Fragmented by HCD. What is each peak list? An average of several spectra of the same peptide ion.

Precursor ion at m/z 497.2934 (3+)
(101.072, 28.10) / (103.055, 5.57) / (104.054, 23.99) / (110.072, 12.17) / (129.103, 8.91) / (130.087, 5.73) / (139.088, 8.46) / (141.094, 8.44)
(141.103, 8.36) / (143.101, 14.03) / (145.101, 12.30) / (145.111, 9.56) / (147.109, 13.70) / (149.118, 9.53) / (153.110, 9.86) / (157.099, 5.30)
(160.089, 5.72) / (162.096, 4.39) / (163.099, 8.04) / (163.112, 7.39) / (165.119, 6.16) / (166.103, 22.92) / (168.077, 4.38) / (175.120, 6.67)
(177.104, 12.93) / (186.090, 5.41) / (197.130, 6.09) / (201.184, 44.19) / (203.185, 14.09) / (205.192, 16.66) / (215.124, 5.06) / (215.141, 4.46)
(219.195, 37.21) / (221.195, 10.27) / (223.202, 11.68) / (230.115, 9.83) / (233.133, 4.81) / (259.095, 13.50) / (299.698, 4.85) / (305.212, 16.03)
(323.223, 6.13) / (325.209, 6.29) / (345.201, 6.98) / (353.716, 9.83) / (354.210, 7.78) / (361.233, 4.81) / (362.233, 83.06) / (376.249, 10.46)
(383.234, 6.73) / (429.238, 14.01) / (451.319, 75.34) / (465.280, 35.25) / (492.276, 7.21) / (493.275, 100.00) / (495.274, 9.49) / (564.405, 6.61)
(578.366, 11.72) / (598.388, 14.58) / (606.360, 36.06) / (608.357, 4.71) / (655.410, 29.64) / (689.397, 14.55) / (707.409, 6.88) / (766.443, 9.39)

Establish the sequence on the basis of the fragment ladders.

Precursor: m/z 497.2934; charge: 3+; neutral mass: 1488.858 Da.

y series from the C-terminal end, starting value H2O + H+ (19.018):
y1 451.319: +432.301 = K(+304.21)
y2 598.388: +147.069 = F
y3 655.410: +57.022 = G
From the last y ion to the whole peptide (MH+): 834.46 = an open gap

b series, reading in from the N-terminus, initial value a proton (1.007):
b1 362.233: +361.226 = G with the terminal +304.21
b2 493.275: +131.042 = M
b3 606.360: +113.085 = L/I
b4 707.409: +101.049 = T

The complement of y 655.410 lies 128.05 from b 707.409: Q

This spectrum was matched to (itraq8)-GMLTQGFK(itraq8), which has a computed mass of 1488.858 Da. Telling L from I takes more than these masses.

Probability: 0.99
Fragment annotation: 451.32 = y1; 598.39 = y2; 299.70 = y2^2; 655.41 = y3; 362.23 = b1; 493.28 = b2; 606.36 = b3; 707.41 = b4; 766.44 = y4-NH3; 689.40 = b4-H2O; 465.28 = a2; 578.37 = a3; 186.09 = internal QG; 197.13 = internal LT-H2O; 215.14 = internal LT; 230.12 = internal TQ; 101.07 = imm Q; 104.05 = imm M; 305.21 = intact tag